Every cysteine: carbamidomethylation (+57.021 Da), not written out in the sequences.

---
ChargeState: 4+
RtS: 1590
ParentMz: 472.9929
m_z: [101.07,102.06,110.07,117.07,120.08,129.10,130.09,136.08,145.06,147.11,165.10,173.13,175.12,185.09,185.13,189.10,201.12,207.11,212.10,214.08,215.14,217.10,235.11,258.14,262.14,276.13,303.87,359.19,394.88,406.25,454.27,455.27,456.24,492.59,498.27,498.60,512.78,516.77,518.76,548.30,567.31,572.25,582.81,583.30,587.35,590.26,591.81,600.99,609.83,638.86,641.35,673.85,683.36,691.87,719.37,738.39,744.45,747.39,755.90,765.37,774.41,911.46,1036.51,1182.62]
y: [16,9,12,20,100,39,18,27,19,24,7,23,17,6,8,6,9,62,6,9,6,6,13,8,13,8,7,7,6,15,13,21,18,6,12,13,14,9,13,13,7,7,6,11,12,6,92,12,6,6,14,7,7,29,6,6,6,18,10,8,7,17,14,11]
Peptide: GSSFQTVSALHRENLN[Deamidated]K - good
Mods: deamidation on N16 | Formula: C80H129N25O28 | Calculated mass: 1887.9439 Da | Explained intensity: 71% | Cleavages seen: 11 of 16 | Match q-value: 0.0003 | Observed mass: 1887.942 Da | Order taken from the database: G1-S2, S3-F4, R12-L15
Interpreted peaks: 101.07 -> immonium Q, 102.06 -> immonium E, 110.07 -> immonium H, 117.07 -> a2, 120.08 -> immonium F, 129.10 -> y1-H2O, 130.09 -> y1-NH3, 145.06 -> b2, 147.11 -> y1, 173.13 -> TV-CO internal, 185.13 -> AL internal, 201.12 -> TV internal, 207.11 -> SF-CO internal, 214.08 -> b3-H2O, 217.10 -> SF-H2O internal, 235.11 -> SF internal, 258.14 -> VSA internal, 262.14 -> y2, 276.13 -> FQ internal, 359.19 -> TVSA internal, 394.88 -> y10+++, 456.24 -> y7++, 512.78 -> y8++, 548.30 -> y9++, 582.81 -> y10-H2O++, 583.30 -> y10-NH3++, 590.26 -> b6-H2O, 591.81 -> y10++, 641.35 -> y11++, 683.36 -> y12-NH3++, 691.87 -> y12++, 747.39 -> y13-NH3++, 755.90 -> y13++, 774.41 -> y6, 911.46 -> y7, 1182.62 -> y10

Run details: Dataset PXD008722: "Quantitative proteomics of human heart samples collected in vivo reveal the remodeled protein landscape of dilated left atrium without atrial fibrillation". Taxon: Homo sapiens. Recorded for this sample: material: right atrium biopsy; clinical group: mitral valve regurgitation; fraction: 12. Proteins were subjected to digestion with trypsin. Spectra from Q Exactive, fragmentation method HCD.